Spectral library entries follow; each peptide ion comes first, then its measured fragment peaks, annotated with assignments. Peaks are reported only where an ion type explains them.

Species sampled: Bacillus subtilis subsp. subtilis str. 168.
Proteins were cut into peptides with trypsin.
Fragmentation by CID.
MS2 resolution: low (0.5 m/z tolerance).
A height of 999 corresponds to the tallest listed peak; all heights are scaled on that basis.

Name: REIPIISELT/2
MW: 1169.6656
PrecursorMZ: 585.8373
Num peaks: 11
399.3 57 b3
449.2 60 y4
460.8 135 b8-18^2
469.7 103 b8^2
526.3 593 b9^2
576.9 999 precursor-18^2
609.4 60 b5
722.5 181 b6
772.5 68 y7
809.6 68 b7
938.6 366 b8
Match confidence: 99%

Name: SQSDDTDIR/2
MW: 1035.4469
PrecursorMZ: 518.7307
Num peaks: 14
199.0 40 b2-17
216.1 239 b2
288.2 242 y2
303.1 39 b3
403.3 39 y3
504.4 54 y4
509.6 944 precursor-18^2
619.4 43 y5
731.3 83 b7-18
734.4 107 y6
735.5 38 y6+i
749.4 140 b7
821.4 999 y7
822.4 259 y7+i
Match confidence: 99%